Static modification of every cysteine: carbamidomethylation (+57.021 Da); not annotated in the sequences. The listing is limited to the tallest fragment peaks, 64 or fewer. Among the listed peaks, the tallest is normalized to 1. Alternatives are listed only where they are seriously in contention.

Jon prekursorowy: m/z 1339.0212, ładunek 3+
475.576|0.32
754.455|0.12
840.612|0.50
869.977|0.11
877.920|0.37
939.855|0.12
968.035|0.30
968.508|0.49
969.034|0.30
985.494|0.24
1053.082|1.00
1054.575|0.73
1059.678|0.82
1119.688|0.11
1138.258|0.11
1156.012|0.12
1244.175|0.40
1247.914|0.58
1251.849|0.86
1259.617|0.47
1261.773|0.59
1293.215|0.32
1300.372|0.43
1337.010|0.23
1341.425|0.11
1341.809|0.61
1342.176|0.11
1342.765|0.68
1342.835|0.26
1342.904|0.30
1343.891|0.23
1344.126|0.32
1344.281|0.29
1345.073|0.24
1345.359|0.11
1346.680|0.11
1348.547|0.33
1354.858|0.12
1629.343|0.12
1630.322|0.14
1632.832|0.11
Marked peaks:
754.455  y7
869.977  y17++
968.035  y19++
1053.082  y21++
1259.617  b23++
1629.343  y31++
Suggested sequence: FVPREEGPYEVEVTYDGIPVPGSPFSLEAVPPTKPSK
Confidence in the match: low
Measured neutral mass: 4014.042 Da

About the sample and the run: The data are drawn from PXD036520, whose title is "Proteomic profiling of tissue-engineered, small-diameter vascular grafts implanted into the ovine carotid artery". Sample: Ovis aries. Proteomic profiling of biodegradable small-diameter tissue-engineered vascular grafts explanted from the sheep carotid artery after long-term implantation, to find molecular signatures of graft remodelling or failure. Grafts are compared with intact contralateral carotid arteries from the same animals. Protease for the digest: trypsin. Instrument: timsTOF Pro.